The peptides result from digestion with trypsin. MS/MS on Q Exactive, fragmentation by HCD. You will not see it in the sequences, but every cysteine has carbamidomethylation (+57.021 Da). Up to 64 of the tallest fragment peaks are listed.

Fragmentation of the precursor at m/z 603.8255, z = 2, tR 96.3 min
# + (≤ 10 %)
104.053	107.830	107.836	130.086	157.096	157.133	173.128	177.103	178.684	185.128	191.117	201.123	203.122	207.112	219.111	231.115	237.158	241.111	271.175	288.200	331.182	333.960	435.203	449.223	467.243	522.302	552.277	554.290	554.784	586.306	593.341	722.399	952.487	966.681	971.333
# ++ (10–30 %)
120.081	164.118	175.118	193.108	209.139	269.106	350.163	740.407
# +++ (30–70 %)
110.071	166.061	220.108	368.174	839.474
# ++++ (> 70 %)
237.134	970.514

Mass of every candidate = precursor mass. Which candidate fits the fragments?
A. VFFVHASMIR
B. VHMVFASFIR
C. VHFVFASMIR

B. How many b and y ions does each candidate match? 3 for A, 11 for B and 5 for C.

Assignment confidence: near certain, 99%
Explained peaks: 104.053 -> imm M; 110.071 -> imm H; 120.081 -> imm F; 175.118 -> y1; 191.117 -> internal FA-CO; 203.122 -> internal MV-CO; 209.139 -> a2; 219.111 -> internal FA; 231.115 -> internal MV; 237.134 -> b2; 241.111 -> internal HM-CO; 269.106 -> internal HM; 271.175 -> y2-NH3; 288.200 -> y2; 350.163 -> b3-H2O; 368.174 -> b3; 449.223 -> internal MVFA; 467.243 -> b4; 522.302 -> y4; 554.290 -> y9 2+; 593.341 -> y5; 722.399 -> y6-H2O; 740.407 -> y6; 839.474 -> y7; 970.514 -> y8